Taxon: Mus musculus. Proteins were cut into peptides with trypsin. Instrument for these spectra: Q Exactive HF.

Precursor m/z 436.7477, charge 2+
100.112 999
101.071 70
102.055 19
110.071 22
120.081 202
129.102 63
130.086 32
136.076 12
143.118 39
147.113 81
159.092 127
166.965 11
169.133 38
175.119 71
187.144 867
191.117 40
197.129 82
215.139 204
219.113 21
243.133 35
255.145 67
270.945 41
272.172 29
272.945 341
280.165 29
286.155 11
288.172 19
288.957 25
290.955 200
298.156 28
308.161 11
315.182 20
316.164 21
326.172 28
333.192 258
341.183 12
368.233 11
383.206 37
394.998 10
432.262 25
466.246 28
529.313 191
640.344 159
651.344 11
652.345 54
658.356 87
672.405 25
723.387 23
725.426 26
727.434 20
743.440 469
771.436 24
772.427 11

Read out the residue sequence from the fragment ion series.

The precursor ion at m/z 436.7477 carries charge 2+, so its neutral mass is 871.481 Da.

The y series goes from the C-terminus, and its starting value is water plus a proton (19.018):
y1 147.113: +128.095 = K
y2 333.192: +186.079 = W
y3 432.262: +99.070 = V
y4 529.313: +97.051 = P
y5 658.356: +129.043 = E
y6 771.436: +113.080 = L/I
From the final y ion to the whole peptide (MH+): 101.05 = T

The peptide that matches is TLEPVWK, with a calculated mass of 871.480 Da. These steps cannot tell L from I.

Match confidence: very high, 99%
Explained peaks: 187.144 a2, 333.192 y2, 215.139 b2, 529.313 y4, 640.344 y5-H2O, 159.092 Imm-W, 658.356 y5, 197.129 b2-H2O, 147.113 y1, 129.102 y1-H2O, 383.206 int(PVW), 243.133 int(LE), 130.086 y1-NH3, 326.172 b3-H2O, 432.262 y3, 771.436 y6, 316.164 y2-NH3, 315.182 y2-H2O, 102.055 Imm-E, 286.155 int(VW)